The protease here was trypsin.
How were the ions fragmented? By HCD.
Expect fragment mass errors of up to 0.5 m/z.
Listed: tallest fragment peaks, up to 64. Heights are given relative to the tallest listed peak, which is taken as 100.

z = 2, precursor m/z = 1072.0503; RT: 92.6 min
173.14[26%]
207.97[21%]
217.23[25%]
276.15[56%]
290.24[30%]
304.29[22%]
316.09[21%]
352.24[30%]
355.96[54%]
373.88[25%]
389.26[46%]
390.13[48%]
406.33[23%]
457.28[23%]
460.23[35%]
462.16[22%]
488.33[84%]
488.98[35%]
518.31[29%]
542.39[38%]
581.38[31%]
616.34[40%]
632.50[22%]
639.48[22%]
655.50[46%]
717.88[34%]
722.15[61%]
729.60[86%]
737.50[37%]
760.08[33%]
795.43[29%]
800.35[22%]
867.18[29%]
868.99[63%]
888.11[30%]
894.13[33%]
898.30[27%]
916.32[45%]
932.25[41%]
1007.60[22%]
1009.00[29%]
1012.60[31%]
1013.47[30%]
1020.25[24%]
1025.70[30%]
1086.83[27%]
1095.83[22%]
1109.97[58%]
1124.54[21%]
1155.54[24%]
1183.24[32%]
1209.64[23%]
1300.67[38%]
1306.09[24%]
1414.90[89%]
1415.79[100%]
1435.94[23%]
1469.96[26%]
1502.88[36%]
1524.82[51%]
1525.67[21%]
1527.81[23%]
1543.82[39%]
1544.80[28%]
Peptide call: IFQVLQPEEEAVEIQEGGK (0.90)
Molecular formula: C95H151N23O33
Calculated mass: 2142.0845 Da
Precursor error: +0.7 ppm
Cleavages seen: 5 of 18
From protein: Transcription termination/antitermination protein NusG (nusG, Q9RSS6)
Protein positions: 36-54
Organism: Deinococcus radiodurans
Measured neutral mass: 2142.086 Da
Ions assigned: {"y(13)": 1414.90, "b(6)": 729.60, "b(4)": 488.33, "y(4)": 390.13, "b(3)": 389.26, "y(5)": 518.31}